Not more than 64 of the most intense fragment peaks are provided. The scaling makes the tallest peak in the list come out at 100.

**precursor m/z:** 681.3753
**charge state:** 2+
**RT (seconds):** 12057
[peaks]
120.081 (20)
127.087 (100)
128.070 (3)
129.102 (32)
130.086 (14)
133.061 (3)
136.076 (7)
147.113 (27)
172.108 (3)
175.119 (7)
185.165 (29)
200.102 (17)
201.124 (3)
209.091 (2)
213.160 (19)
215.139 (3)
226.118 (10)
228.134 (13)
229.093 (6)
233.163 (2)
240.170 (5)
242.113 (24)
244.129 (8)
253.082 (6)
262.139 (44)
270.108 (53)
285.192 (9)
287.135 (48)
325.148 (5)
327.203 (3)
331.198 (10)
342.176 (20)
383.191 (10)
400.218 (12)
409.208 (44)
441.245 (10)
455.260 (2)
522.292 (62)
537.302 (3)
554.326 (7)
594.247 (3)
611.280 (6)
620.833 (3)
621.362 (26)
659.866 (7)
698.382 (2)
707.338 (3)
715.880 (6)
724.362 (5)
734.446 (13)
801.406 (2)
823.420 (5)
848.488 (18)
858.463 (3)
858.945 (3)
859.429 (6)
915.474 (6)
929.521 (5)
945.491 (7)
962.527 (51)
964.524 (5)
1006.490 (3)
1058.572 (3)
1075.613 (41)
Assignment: [Carbamyl]-DKLNNLVLFDK
Assignment confidence: 98%
PTMs: carbamylation on the N-terminus | Molecular formula: C61H100N16O19 | Monoisotopic mass: 1360.7351 Da | Mass error: +0.7 ppm | Protein match: Small ribosomal subunit protein eS25 (RPS25, P62851) | Residues: 42-52 | Protein's organism: Homo sapiens | Precursor neutral mass: 1360.736 Da | Stretches of unproven order: D1-K2
What each peak is: 120.081: imm F | 129.102: y1-18 | 130.086: y1-17 | 147.113: y1 | 185.165: int(LV-28) | 213.160: int(LV) | 228.134: int(LN) | 229.093: int(NN) | 244.129: y2-18 | 262.139: y2 | 270.108: b2-17 | 287.135: b2 | 327.203: int(NLV) | 342.176: int(LNN) | 383.191: b3-17 | 400.218: b3 | 409.208: y3 | 441.245: int(NNLV) | 455.260: int(LNNL) | 522.292: y4 | 611.280: b5-17 | 621.362: y5 | 724.362: b6-17 | 734.446: y6 | 848.488: y7 | 962.527: y8 | 1075.613: y9

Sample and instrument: Sample source (organism): Homo sapiens. Enzyme: trypsin. Fragmentation by HCD.